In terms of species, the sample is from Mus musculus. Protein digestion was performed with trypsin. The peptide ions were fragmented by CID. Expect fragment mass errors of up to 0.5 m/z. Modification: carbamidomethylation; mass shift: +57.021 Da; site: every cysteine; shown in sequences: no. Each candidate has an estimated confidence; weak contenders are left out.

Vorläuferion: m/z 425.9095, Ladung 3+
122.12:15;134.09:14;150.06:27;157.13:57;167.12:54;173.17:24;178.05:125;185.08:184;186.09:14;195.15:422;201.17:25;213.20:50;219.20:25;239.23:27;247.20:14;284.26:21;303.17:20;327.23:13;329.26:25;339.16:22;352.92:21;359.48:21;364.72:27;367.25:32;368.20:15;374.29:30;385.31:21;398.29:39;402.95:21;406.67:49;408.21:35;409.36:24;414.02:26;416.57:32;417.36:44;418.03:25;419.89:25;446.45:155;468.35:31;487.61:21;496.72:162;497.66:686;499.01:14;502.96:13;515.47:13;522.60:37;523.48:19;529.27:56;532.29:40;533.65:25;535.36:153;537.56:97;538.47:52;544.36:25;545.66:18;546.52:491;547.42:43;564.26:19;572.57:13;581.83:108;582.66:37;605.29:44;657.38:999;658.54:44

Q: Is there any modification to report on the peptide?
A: Yes, namely a heavy SILAC label on K13.

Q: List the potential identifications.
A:
#1 IAVTGTGAHPAFK(+6.02), probability 99%

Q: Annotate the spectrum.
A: 157.13 -> a2 | 167.12 -> b2-H2O | 185.08 -> b2 | 284.26 -> b3 | 385.31 -> b4 | 446.45 -> y9^2+ | 468.35 -> y4 | 496.72 -> y10^2+ | 537.56 -> y11-H2O^2+ | 546.52 -> y11^2+ | 581.83 -> y12^2+ | 605.29 -> y5

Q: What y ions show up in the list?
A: y4, y5, y9, y10, y11 and y12.

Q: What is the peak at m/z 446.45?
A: The peak at m/z 446.45 is the ion y9^2+, which here means the last 9 residues (GTGAHPAFK), charge 2+.

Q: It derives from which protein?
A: Glutathione peroxidase 7 (Gpx7, Q99LJ6), residues 117 to 129.

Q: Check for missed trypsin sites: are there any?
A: It has none.